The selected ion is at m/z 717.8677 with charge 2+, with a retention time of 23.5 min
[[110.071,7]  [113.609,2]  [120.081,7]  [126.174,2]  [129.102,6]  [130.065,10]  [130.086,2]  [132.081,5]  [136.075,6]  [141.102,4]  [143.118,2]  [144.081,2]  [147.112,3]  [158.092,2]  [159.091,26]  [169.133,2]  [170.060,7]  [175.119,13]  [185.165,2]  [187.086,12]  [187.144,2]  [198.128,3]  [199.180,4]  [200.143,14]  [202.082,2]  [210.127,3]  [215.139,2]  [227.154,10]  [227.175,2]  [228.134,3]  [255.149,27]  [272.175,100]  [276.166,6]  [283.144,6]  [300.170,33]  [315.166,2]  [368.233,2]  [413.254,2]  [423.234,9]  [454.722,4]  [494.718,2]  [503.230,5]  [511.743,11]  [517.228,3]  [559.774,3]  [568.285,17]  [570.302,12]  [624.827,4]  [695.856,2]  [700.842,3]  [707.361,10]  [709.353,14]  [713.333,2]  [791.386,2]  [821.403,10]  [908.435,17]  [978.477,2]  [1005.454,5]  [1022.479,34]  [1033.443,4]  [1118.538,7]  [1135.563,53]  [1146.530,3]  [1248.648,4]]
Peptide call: WIINSNHFFTR
Confidence in the match: confident, 99%
Modifications: none | Elemental formula: C68H95N19O16 | Monoisotopic mass: 1433.7204 Da | Backbone bonds with an ion: 10 of 10 | Source protein: Dihydrolipoyl dehydrogenase (lpdA, B5Y9P9) | Position in protein: 150-160 | Species: Coprothermobacter proteolyticus | Order not shown by the fragments: none
Matched peaks: Imm-H (110.071), Imm-F (120.081), y_1-NH3 (158.092), Imm-W (159.091), y_1 (175.119), II-CO internal (199.180), NS internal (202.082), II internal (227.175), IN internal (228.134), a_2 (272.175), y_2 (276.166), b_2 (300.170), INS internal (315.166), b_3 (413.254), y_3 (423.234), y_7++ (454.722), y_8-NH3++ (503.230), y_8++ (511.743), y_9-NH3++ (559.774), y_9++ (568.285), y_4 (570.302), y_10++ (624.827), y_5 (707.361), parent-NH3++ (709.353), y_6 (821.403), y_7 (908.435), y_8-NH3 (1005.454), y_8 (1022.479), y_9-NH3 (1118.538), y_9 (1135.563), y_10 (1248.648)

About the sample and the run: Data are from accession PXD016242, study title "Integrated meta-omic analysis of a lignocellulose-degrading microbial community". Sample details: organism: SEM1b microbial consortium (Ruminiclostridium thermocellum, Coprothermobacter proteolyticus, Methanothermobacter thermautotrophicus and others); material: cells from culture; medium: spruce cellulose medium; time: 18 h. The peptides come from proteins digested with trypsin. MS/MS on Q Exactive, fragmentation by HCD.